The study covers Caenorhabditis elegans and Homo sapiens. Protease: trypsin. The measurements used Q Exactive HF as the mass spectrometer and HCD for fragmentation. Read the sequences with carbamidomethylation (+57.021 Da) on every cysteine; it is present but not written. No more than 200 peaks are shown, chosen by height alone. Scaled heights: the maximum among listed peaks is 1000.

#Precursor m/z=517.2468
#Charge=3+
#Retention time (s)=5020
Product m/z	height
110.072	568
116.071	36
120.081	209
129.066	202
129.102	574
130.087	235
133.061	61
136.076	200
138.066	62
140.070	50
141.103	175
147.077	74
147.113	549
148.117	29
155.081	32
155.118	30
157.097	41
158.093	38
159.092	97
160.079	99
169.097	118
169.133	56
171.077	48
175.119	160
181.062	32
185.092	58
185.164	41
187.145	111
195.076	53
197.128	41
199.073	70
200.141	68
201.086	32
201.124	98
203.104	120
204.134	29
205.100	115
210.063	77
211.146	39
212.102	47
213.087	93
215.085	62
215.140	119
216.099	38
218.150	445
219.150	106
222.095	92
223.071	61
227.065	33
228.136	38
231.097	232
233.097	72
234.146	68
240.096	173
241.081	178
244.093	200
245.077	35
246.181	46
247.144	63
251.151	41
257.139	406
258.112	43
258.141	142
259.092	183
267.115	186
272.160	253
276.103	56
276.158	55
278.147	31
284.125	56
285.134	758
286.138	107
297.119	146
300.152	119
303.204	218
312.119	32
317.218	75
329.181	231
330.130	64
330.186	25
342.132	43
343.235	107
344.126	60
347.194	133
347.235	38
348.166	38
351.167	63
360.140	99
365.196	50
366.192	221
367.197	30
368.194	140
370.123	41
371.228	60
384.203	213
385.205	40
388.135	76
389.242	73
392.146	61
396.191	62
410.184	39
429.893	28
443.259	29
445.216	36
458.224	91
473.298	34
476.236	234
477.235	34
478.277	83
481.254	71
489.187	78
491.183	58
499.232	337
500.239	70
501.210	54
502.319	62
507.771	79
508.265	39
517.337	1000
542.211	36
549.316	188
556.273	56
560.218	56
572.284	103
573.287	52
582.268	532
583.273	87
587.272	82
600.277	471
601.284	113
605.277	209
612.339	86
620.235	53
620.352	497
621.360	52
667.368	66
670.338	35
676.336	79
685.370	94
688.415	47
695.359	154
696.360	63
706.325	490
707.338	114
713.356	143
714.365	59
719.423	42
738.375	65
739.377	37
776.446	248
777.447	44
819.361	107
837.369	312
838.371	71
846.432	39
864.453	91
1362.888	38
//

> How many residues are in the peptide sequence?
Length: 13 residues.

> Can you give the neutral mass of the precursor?
With 1.00728 as the proton mass, (m/z − 1.00728) × 3 = 1548.719 Da.

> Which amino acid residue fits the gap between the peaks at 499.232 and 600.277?
The gap amounts to 101.045; the matching residue is threonine (T) at residue mass 101.048.

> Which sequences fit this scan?
#1 HFVDTIMTEEEAK (99%)

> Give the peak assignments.
285.13 b2 | 129.10 y1-H2O | 110.07 immonium H | 147.11 y1 | 582.27 b5-H2O | 706.33 y6 | 600.28 b5 | 218.15 y2 | 257.14 a2 | 499.23 b4 | 837.37 y7 | 130.09 y1-NH3 | 476.24 y4 | 231.10 int TE | 329.18 y3-H2O | 366.19 b3-H2O | 384.20 b3 | 605.28 y5 | 120.08 immonium F | 259.09 int EE | 241.08 int EE-H2O | 695.36 b6-H2O | 713.36 b6 | 258.14 a2+i | 347.19 y3 | 203.10 int TE-CO | 215.14 int TI | 205.10 int MT-CO | 601.28 b5+i | 187.15 int TI-CO | 819.36 y7-H2O | 286.14 b2+i | 219.15 int FV-CO | 572.28 a5 | 360.14 int TEE | 201.12 y2-NH3 | 685.37 a6 | 213.09 int TE-H2O | 458.22 y4-H2O | 583.27 b5-H2O+i | 587.27 y5-H2O | 489.19 int TEEE | 388.14 int EEE | 233.10 int MT | 838.37 y7+i | 500.24 b4+i | 200.14 y2-H2O | 330.13 int EEA | 247.14 int FV | 696.36 b6-H2O+i | 215.09 int MT-H2O | 714.37 b6+i | 491.18 int MTEE | 573.29 a5+i | 342.13 int TEE-H2O | 197.13 int TI-H2O | 370.12 int EEE-H2O | 385.21 b3+i | 410.18 y7-H2O(2+) | 477.24 y4+i | 312.12 int EEA-H2O | 201.09 int EA | 367.20 b3-H2O+i | 148.12 y1+i | 330.19 y3-H2O+i

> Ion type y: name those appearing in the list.
y1, y2, y3, y4, y5, y6 and y7.

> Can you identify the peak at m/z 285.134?
The peak at m/z 285.134 comes from b2, that is, the first 2 residues (HF), charge 1+.